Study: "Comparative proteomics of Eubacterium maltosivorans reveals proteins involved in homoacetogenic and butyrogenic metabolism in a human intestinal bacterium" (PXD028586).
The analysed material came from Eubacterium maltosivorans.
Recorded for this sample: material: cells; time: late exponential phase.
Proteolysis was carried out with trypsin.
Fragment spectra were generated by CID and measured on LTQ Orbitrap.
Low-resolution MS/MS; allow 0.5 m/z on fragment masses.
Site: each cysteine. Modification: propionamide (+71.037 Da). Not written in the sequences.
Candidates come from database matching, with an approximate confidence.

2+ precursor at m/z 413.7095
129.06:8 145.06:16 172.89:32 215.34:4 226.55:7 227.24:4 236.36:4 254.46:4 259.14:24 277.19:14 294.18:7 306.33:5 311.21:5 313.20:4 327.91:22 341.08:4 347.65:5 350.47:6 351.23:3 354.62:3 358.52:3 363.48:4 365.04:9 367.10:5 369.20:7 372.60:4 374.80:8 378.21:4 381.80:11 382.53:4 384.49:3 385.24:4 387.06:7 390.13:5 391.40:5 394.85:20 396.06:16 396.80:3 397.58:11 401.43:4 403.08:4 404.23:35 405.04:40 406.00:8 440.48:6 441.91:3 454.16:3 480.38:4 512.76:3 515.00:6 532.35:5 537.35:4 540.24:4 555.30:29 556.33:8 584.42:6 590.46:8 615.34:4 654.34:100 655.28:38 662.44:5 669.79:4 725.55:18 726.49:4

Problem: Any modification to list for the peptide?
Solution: Yes, record oxidation on M4.

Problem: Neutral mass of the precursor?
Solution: 825.404 Da, calculated as (m/z − 1.00728) × 2.

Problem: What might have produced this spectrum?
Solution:
- TAVM[+15.9949]NFK [95%]

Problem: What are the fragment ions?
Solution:
654.34 y5
405.04 prec-H2O(2+)
655.28 y5+i
555.30 y4
327.91 y5(2+)
725.55 y6
145.06 a2
277.19 y2-NH3
129.06 y1-H2O
556.33 y4+i
294.18 y2
726.49 y6+i

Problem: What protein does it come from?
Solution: Carbon monoxide dehydrogenase (cooS, A0A4P9CC47), residues 382 to 388.

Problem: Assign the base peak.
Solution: The peak at m/z 654.34 belongs to y5, i.e. the last 5 residues (VMNFK), charge 1+.

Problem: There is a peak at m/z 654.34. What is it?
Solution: What appears at m/z 654.34 is y5, namely the last 5 residues (VMNFK), charge 1+.

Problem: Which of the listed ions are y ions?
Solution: y2, y4, y5 and y6.